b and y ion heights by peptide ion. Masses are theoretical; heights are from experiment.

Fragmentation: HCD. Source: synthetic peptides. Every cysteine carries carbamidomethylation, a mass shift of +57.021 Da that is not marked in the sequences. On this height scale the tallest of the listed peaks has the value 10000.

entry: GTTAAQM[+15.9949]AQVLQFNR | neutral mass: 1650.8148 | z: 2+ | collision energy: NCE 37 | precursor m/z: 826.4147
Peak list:
159.076 : 918 <b2>
175.119 : 3438 <y1>
260.124 : 878 <b3>
289.162 : 2639 <y2>
331.161 : 959 <b4>
402.198 : 1166 <b5>
436.230 : 4561 <y3>
530.257 : 652 <b6>
564.289 : 5347 <y4>
677.373 : 8091 <y5>
776.441 : 6382 <y6>
904.500 : 5601 <y7>
975.537 : 10000 <y8>
1122.572 : 1881 <y9>
1250.631 : 1111 <y10>
1321.668 : 703 <y11>

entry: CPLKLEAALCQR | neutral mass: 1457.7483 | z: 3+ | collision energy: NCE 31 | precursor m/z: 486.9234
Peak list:
175.119 : 2014 <y1>
232.108 : 520 <y3 2+>
258.091 : 249 <b2>
288.650 : 1417 <y4 2+>
303.178 : 1532 <y2>
324.168 : 308 <y5 2+>
371.175 : 1514 <b3>
406.720 : 902 <b7 2+>
442.239 : 630 <b8 2+>
463.208 : 10000 <y3>
498.781 : 296 <b9 2+>
499.270 : 967 <b4>
544.798 : 1273 <y9 2+>
576.292 : 7769 <y4>
601.340 : 793 <y10 2+>
612.354 : 495 <b5>
647.329 : 4399 <y5>
649.866 : 1512 <y11 2+>
718.366 : 3225 <y6>
741.396 : 704 <b6>
812.433 : 742 <b7>
847.409 : 1421 <y7>
883.471 : 1389 <b8>
960.493 : 1411 <y8>
996.555 : 196 <b9>
1088.588 : 223 <y9>

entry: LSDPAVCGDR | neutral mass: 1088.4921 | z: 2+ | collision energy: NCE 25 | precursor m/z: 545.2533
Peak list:
175.119 : 334 <y1>
201.123 : 1895 <b2>
290.146 : 72 <y2>
303.637 : 16 <y5 2+>
316.150 : 2247 <b3>
339.155 : 92 <y6 2+>
347.167 : 640 <y3>
387.682 : 10000 <y7 2+>
413.203 : 185 <b4>
445.195 : 4551 <y8 2+>
484.240 : 472 <b5>
488.711 : 281 <y9 2+>
507.198 : 3176 <y4>
583.309 : 698 <b6>
606.266 : 1549 <y5>
677.304 : 1161 <y6>
743.339 : 176 <b7>
774.356 : 7744 <y7>
800.361 : 13 <b8>
889.383 : 2998 <y8>
915.388 : 33 <b9>
976.415 : 1907 <y9>

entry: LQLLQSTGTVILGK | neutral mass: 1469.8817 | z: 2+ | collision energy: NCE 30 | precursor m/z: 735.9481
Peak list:
147.113 : 1131 <y1>
204.134 : 1676 <y2>
242.150 : 10000 <b2>
317.218 : 2120 <y3>
355.234 : 5986 <b3>
430.302 : 800 <y4>
468.318 : 857 <b4>
687.440 : 775 <y7>
788.488 : 905 <y8>
875.520 : 3413 <y9>
1003.578 : 3154 <y10>
1116.662 : 2849 <y11>
1229.746 : 2717 <y12>

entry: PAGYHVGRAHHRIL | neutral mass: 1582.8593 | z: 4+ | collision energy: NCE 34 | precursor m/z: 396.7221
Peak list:
132.102 : 886 <y1>
169.097 : 1648 <b2>
226.119 : 2129 <b3>
338.206 : 960 <y5 2+>
399.236 : 3530 <y10 3+>
401.287 : 1292 <y3>
480.286 : 5889 <y8 2+>
529.820 : 10000 <y9 2+>
538.346 : 2051 <y4>
598.350 : 5142 <y10 2+>
675.405 : 970 <y5>
679.881 : 1305 <y11 2+>
708.392 : 1365 <y12 2+>

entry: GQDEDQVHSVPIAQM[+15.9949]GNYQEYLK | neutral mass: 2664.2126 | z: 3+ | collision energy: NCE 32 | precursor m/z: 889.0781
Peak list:
147.113 : 4873 <y1>
186.087 : 6025 <b2>
260.197 : 3828 <y2>
301.114 : 2212 <b3>
423.260 : 4756 <y3>
430.157 : 800 <b4>
498.704 : 332 <b9 2+>
545.184 : 517 <b5>
548.239 : 327 <b10 2+>
552.303 : 3813 <y4>
581.266 : 862 <y9 2+>
596.765 : 1337 <b11 2+>
653.307 : 377 <b12 2+>
673.242 : 476 <b6>
680.361 : 3162 <y5>
680.814 : 599 <y11 2+>
688.826 : 312 <b13 2+>
772.311 : 1102 <b7>
785.882 : 3650 <y13 2+>
826.373 : 581 <b15 2+>
843.425 : 3459 <y6>
909.370 : 2460 <b8>
947.462 : 632 <y16 2+>
957.468 : 1954 <y7>
996.402 : 4165 <b9>
1014.489 : 10000 <y8>
1095.470 : 8457 <b10>
1161.525 : 4653 <y9>
1192.523 : 840 <b11>
1240.574 : 503 <y21 2+>
1289.583 : 1243 <y10>
1305.607 : 2284 <b12>
1360.620 : 2634 <y11>
1376.644 : 1552 <b13>
1473.704 : 354 <y12>
1504.703 : 580 <b14>
1570.757 : 1631 <y13>
1756.857 : 292 <y15>

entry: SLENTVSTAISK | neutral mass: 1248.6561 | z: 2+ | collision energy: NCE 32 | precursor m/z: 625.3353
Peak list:
147.113 : 1621 <y1>
201.123 : 9648 <b2>
234.145 : 5210 <y2>
330.166 : 1370 <b3>
347.229 : 2357 <y3>
418.266 : 3108 <y4>
444.209 : 530 <b4>
519.314 : 3003 <y5>
545.257 : 902 <b5>
606.346 : 10000 <y6>
705.414 : 5928 <y7>
806.462 : 3967 <y8>
920.505 : 6367 <y9>
1049.547 : 7271 <y10>